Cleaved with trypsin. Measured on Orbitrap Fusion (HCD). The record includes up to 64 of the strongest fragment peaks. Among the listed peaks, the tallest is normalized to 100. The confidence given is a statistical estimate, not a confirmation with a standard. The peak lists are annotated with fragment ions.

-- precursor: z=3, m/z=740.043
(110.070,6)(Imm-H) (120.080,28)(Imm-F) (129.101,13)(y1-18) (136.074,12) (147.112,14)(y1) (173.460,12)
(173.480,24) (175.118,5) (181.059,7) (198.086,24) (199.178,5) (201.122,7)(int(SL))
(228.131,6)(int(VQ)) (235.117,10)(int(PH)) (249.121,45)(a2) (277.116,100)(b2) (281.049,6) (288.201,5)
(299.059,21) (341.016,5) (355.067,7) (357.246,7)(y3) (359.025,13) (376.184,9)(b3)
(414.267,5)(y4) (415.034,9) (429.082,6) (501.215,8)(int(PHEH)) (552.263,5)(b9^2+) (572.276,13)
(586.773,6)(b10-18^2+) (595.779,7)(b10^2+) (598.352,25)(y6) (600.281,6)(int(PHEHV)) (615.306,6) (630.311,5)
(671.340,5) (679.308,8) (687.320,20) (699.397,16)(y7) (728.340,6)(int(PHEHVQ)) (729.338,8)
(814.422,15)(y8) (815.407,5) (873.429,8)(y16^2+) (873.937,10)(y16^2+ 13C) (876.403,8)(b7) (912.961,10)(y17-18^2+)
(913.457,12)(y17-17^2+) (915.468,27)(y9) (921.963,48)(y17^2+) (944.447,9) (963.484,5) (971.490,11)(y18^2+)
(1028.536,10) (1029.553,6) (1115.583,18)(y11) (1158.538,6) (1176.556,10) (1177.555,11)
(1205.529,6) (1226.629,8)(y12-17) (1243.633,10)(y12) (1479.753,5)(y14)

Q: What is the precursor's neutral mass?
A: The neutral mass is 2217.107 Da, from (m/z − 1.00728) × 3.

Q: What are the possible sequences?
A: FEVPHEHVQSLTDTPSGPLK (prob. 0.99)

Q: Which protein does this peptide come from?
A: alpha-glucosidase (ROHU_027176, A0A498MAV4), residues 157 to 176; number of other genes with the same peptide: 1.

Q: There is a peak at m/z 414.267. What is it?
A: That peak, m/z 414.267, is y4: the last 4 residues (GPLK), charge 1+.